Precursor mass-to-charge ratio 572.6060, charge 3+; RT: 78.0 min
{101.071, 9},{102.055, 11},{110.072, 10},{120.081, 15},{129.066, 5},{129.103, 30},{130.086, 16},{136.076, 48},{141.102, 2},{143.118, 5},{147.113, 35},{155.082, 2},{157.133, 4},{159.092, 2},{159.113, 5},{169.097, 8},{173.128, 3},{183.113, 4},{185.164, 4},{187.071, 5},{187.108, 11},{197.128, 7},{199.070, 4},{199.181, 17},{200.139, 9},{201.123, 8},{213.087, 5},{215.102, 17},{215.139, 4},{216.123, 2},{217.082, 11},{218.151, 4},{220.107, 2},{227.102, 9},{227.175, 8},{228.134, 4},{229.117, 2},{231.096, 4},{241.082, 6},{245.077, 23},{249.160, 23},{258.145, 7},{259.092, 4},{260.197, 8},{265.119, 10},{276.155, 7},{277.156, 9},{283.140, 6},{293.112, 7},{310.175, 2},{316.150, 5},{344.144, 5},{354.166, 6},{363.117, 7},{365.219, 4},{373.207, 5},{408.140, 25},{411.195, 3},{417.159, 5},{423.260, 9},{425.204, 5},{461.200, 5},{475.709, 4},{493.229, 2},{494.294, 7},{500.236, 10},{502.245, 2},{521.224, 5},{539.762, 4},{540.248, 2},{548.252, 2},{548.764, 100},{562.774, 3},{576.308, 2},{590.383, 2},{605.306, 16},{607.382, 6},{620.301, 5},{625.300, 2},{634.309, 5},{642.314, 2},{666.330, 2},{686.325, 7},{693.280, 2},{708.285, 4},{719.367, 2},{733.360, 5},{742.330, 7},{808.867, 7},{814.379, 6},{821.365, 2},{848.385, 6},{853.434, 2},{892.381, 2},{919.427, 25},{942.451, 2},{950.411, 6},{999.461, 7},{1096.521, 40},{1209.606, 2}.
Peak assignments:
y1	147.113
y2	276.155
y5	686.325
y6	814.379
y7	942.451
y8	999.461
y8 2+	500.236
y9	1096.521
y9 2+	548.764
y10	1209.606
y10 2+	605.306
y13 2+	808.867
b2	215.102
b3	344.144
b5	620.301
y1-H2O	129.103
y1-NH3	130.086
y2-H2O	258.145
y9-H2O 2+	539.762
y9-NH3 2+	540.248
a2	187.108
a3	316.150
int PG	155.082
int N[Deamidated]E-CO	217.082
int N[Deamidated]E	245.077
int YL-CO	249.160
int EY-CO	265.119
int YL	277.156
int PGQ	283.140
int EY	293.112
int N[Deamidated]EY	408.140
int PGQQ	411.195
int N[Deamidated]EYL	521.224
int PGQQHC[Carbamidomethyl]	708.285
immonium Q	101.071
immonium E	102.055
immonium H	110.072
immonium Y	136.076
Peptide call: VN[Deamidated]EYLPGQQHC[Carbamidomethyl]LEK
Estimated confidence: very high, 99%
Calculated monoisotopic mass: 1714.7985 Da; Precursor mass error: -1.3 ppm; Matched intensity: 63%; Backbone bonds with an ion: 11 of 13; From protein: FERM, ARHGEF and pleckstrin domain-containing protein 2 (FARP2, O94887); Protein positions: 186-199

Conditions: The sample was sourced from Homo sapiens. The sample: material: colorectal tissue, microdissected cells (FFPE); clinical group: adenoma. The protease used was trypsin. MS/MS fragmentation: HCD.